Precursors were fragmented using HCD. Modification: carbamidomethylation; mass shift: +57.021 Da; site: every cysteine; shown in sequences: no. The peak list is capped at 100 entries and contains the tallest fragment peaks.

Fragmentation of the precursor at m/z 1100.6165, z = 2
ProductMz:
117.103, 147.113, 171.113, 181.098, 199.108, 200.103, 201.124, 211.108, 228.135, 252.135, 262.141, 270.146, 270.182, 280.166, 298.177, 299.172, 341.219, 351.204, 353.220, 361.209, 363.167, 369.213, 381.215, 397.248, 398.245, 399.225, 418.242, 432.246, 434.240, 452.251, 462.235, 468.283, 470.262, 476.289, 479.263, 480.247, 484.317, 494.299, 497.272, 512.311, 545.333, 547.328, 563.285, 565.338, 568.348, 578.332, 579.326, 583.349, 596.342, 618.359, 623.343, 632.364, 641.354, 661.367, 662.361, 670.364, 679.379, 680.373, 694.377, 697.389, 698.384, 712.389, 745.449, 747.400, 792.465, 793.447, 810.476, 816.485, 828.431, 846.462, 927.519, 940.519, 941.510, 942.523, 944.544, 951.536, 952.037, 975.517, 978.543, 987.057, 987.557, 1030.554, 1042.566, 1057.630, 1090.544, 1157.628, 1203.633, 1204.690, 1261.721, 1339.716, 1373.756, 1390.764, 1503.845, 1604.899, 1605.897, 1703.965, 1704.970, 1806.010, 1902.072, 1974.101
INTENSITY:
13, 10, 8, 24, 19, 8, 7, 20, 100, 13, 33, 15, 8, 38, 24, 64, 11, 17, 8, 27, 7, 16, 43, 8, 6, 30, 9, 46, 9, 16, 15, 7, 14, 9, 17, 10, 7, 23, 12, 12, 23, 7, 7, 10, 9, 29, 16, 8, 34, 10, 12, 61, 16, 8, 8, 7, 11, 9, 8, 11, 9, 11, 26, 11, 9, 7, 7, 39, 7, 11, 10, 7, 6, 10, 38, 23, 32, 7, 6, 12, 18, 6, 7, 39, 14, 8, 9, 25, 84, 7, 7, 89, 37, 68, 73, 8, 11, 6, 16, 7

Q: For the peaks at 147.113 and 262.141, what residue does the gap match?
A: Peak-to-peak difference 115.028; matches aspartate (D), residue mass 115.027.

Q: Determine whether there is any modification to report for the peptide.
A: None.

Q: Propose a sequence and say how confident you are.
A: VQAPTVTIEGFLQALSLAVDK, almost certain

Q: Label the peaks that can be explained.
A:
  147.113 y1
  171.113 internal-AV
  181.098 internal-PT-H2O
  199.108 internal-PT
  200.103 internal-QA
  201.124 internal-TV
  211.108 b2-NH3
  228.135 b2
  252.135 internal-APT-H2O
  262.141 y2
  270.146 internal-APT
  280.166 internal-PTV-H2O
  298.177 internal-PTV
  299.172 b3
  361.209 y3
  369.213 internal-APTV
  399.225 internal-PTVT
  432.246 y4
  479.263 b5-H2O
  480.247 b5-NH3
  497.272 b5
  512.311 internal-PTVTI
  545.333 y5
  568.348 a6
  578.332 b6-H2O
  596.342 b6
  632.364 y6
  641.354 internal-PTVTIE
  679.379 b7-H2O
  697.389 b7
  745.449 y7
  792.465 b8-H2O
  793.447 b8-NH3
  810.476 b8
  816.485 y8
  927.519 y9-NH3
  942.523 y18-H2O++
  944.544 y9
  951.536 y18++
  952.037 y18++ 13C
  987.057 y19++
  987.557 y19++ 13C
  1042.566 y20-NH3++
  1057.630 y10
  1204.690 y11
  1261.721 y12
  1390.764 y13
  1503.845 y14
  1604.899 y15
  1605.897 y15 13C
  1703.965 y16
  1704.970 y16 13C
  1902.072 y18

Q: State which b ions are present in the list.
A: b2, b3, b5, b6, b7 and b8.

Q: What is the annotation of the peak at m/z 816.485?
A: m/z 816.485, ion y8, the last 8 residues (ALSLAVDK), charge 1+.

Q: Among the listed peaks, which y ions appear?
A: y1, y2, y3, y4, y5, y6, y7, y8, y9, y10, y11, y12, y13, y14, y15, y16, y18 and y19.